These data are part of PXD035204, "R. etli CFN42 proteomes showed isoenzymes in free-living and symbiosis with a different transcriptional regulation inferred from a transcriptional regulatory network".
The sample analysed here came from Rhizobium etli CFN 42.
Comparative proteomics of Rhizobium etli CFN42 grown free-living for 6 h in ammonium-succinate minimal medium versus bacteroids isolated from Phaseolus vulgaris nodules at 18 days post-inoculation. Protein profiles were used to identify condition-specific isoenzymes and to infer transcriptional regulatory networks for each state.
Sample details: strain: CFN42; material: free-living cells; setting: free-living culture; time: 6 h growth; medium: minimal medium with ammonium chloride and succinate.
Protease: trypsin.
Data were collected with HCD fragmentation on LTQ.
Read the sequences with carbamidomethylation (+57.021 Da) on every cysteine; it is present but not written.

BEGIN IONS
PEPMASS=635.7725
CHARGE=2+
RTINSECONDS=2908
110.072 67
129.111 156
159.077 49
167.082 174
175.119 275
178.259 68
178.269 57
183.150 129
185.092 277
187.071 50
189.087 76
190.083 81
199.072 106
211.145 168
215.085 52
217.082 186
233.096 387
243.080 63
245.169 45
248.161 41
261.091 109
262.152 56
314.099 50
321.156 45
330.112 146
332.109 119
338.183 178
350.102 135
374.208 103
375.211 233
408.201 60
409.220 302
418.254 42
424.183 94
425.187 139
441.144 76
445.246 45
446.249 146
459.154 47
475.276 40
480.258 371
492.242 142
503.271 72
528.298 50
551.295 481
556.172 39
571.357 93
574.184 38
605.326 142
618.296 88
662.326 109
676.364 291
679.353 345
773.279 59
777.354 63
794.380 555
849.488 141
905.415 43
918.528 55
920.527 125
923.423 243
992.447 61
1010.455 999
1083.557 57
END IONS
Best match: EMSEDQAAAYR
Assignment confidence: almost certain, 99%
Competing matches: none close
Modifications: none; Theoretical neutral mass: 1269.5296 Da; Backbone bonds with an ion: 9 of 10; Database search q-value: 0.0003; Organism: Rhizobium etli; Observed mass: 1269.530 Da; Stretches of unproven order: E1-M2
Assigned peaks:
y1 +R 175.119
y2 +Y 338.183
y3 +A 409.220
y4 +A 480.258
y5 +A 551.295
y6 +Q 679.353
y7 +D 794.380
y8 +E 923.423
y9 +S 1010.455
b2 +EM 261.091
y2-NH3 321.156
y6-NH3 662.326
y7-NH3 777.354
y8-H2O 905.415
y9-H2O 992.447
b2-H2O 243.080
b3-H2O 330.112
b4-H2O 459.154
b5-H2O 574.184
b7-H2O 773.279
a2 233.096
int. SE-CO 189.087
int. SE-H2O 199.072
int. SE 217.082
int. SED-H2O 314.099
int. SED 332.109